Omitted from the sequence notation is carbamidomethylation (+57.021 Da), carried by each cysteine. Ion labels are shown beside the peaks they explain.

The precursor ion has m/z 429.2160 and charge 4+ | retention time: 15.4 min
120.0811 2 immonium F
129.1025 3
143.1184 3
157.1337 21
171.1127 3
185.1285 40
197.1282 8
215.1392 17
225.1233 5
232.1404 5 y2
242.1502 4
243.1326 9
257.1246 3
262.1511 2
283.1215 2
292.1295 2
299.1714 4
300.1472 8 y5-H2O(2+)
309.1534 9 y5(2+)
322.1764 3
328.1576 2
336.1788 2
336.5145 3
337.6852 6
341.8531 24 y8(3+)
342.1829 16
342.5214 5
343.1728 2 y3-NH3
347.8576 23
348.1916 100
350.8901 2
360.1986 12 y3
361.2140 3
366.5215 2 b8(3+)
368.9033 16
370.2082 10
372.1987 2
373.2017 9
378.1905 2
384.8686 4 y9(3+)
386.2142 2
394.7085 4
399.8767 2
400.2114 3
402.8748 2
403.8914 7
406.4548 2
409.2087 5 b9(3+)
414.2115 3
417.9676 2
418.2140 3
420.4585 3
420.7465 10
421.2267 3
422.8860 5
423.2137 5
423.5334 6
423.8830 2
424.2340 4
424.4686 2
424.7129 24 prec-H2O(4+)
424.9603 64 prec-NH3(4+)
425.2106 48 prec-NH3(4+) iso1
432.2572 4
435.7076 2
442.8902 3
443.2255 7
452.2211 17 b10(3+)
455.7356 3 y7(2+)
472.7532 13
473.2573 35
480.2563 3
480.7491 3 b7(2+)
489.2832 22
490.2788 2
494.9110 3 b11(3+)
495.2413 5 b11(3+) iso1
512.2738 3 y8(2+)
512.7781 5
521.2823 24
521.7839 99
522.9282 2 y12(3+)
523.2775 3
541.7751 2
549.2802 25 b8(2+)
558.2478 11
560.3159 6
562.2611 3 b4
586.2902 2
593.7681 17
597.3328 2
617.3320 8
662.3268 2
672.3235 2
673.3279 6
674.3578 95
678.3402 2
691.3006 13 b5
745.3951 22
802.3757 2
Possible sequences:
1. FREEELRHQEQGR (high)
Mods: none; Error: +0.4 ppm; Matched intensity: 26%; Cleavages seen: 9 of 12; Observed mass: 1712.835 Da; Stretches of unproven order: R2-E4, G12-R13

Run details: Conditions of this sample: run type: standard. The method of fragmentation was HCD. Origin: chemical peptide synthesis.